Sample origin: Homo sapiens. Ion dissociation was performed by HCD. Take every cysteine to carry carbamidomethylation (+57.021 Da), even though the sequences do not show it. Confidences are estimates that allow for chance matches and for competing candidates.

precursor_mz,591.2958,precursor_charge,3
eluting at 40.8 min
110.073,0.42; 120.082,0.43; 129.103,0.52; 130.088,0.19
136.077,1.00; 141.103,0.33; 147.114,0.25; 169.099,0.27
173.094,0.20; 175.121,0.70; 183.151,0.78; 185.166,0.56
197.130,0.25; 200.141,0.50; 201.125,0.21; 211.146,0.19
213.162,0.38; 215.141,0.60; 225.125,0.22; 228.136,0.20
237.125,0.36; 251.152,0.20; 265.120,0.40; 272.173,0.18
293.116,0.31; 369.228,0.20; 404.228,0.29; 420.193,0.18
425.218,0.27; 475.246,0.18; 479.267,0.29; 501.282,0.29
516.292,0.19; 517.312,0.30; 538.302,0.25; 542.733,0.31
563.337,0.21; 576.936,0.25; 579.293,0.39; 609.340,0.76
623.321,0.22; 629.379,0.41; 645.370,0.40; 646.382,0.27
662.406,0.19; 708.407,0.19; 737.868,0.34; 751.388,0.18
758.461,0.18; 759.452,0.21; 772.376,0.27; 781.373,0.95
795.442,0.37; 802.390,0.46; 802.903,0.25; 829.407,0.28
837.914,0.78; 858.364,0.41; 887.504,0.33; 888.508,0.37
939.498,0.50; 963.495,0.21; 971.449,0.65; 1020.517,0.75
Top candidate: PLSSETHGGEDVAVFAR
Confidence: 0.99
Also possible: nothing close
Modified residues: none; Chemical formula: C76H118N22O27; Matched intensity: 27%; Protein match: Intestinal-type alkaline phosphatase (ALPI, P09923); Protein positions: 445-461; Protein's organism: Homo sapiens; Measured neutral mass: 1770.866 Da
Explained peaks: 110.073 = H immonium; 120.082 = F immonium; 175.121 = y1+; 183.151 = a2+; 211.146 = b2+; 563.337 = y5+; 579.293 = y11++; 662.406 = y6+; 781.373 = y15++; 829.407 = y16-NH3++; 837.914 = y16++; 963.495 = y9+; 1020.517 = y10+